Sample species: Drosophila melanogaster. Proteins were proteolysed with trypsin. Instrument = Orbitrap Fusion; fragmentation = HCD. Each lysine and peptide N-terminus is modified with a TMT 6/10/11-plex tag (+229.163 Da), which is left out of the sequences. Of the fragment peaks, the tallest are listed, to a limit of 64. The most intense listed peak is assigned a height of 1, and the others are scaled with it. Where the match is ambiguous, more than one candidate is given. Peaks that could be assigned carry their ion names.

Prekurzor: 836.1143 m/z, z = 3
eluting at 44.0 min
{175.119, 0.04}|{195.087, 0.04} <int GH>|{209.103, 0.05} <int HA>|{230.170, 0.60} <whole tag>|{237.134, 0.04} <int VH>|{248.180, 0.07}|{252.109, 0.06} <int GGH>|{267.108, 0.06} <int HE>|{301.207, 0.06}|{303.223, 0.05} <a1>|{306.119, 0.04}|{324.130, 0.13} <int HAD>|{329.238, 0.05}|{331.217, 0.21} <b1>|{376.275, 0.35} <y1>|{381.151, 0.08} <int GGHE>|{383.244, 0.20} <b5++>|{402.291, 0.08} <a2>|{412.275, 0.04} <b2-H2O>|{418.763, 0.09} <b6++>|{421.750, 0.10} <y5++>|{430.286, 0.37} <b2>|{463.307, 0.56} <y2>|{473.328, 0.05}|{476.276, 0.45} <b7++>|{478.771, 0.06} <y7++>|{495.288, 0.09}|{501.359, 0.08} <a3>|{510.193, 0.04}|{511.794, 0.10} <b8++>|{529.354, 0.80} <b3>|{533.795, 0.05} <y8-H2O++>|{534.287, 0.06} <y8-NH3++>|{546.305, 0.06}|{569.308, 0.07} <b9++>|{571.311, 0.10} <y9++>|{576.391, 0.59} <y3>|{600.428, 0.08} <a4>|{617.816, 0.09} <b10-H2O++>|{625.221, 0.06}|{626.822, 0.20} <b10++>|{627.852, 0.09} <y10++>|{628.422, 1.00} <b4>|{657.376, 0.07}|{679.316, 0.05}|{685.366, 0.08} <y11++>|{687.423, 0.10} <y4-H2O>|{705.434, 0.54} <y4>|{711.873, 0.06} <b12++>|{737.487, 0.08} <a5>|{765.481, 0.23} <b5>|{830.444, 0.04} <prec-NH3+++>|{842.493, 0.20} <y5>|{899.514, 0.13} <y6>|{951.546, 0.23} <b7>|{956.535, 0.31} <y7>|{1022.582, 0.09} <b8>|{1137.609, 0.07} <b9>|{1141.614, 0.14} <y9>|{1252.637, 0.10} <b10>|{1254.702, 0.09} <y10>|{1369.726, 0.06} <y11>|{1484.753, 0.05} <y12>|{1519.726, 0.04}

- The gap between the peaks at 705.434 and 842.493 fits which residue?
  Gap of 137.059 observed, consistent with residue mass 137.059 for histidine (H).

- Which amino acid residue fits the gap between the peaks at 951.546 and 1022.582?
  Peak-to-peak difference 71.036; matches alanine (A), residue mass 71.037.

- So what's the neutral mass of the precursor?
  A neutral mass of 2505.321 Da follows from (m/z − 1.00728) × 3.

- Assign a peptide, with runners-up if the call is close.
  {"TVVVHADADDLGQGGHELSK": "near certain, 99%"}

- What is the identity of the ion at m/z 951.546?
  The peak at m/z 951.546 is b7: the first 7 residues (TVVVHAD), charge 1+.

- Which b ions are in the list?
  b1, b2, b3, b4, b5, b6, b7, b8, b9, b10 and b12.